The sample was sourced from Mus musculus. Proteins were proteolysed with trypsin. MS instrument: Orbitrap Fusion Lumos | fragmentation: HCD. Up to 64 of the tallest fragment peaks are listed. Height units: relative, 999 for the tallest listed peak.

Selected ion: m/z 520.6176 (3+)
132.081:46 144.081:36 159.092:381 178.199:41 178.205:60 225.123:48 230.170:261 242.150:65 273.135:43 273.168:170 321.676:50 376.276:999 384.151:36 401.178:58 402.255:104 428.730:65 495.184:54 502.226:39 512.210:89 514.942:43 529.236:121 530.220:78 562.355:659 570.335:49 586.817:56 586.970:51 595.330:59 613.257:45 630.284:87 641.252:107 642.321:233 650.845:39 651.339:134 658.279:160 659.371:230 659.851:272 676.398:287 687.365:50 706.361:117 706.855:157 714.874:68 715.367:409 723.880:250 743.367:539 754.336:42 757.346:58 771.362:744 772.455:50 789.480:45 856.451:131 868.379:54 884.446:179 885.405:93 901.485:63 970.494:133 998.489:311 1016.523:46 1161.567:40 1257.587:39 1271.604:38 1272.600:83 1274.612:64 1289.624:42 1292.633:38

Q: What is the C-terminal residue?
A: The residue is lysine (K).

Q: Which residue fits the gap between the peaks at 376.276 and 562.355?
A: Gap 186.079: tryptophan (W), residue mass 186.079.

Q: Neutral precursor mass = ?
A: Result 1558.831 Da; calc: (m/z − 1.00728) × 3.

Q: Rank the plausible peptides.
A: IQERDELNWK(tmt) (prob. 0.99)

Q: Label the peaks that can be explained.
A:
| m/z | ion |
|---|---|
| 159.092 | W immonium |
| 225.123 | b2-NH3 |
| 230.170 | tag ion |
| 242.150 | b2 |
| 273.168 | y2-NH3++ |
| 376.276 | y1 |
| 401.178 | internal ERD |
| 514.942 | p-NH3+++ |
| 529.236 | internal QERD |
| 530.220 | internal ERDE |
| 562.355 | y2 |
| 586.817 | y7-NH3++ |
| 595.330 | y7++ |
| 642.321 | b5 |
| 650.845 | y8-H2O++ |
| 651.339 | y8-NH3++ |
| 659.371 | y3-NH3 |
| 659.851 | y8++ |
| 676.398 | y3 |
| 714.874 | y9-H2O++ |
| 715.367 | y9-NH3++ |
| 723.880 | y9++ |
| 743.367 | a6 |
| 754.336 | b6-NH3 |
| 771.362 | b6 |
| 772.455 | y4-NH3 |
| 789.480 | y4 |
| 856.451 | a7 |
| 884.446 | b7 |
| 970.494 | a8 |
| 998.489 | b8 |
| 1016.523 | y6-NH3 |

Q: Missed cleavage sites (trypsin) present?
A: 1, on the C-terminal side of R4.

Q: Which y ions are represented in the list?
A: y1, y2, y3, y4, y7, y8 and y9.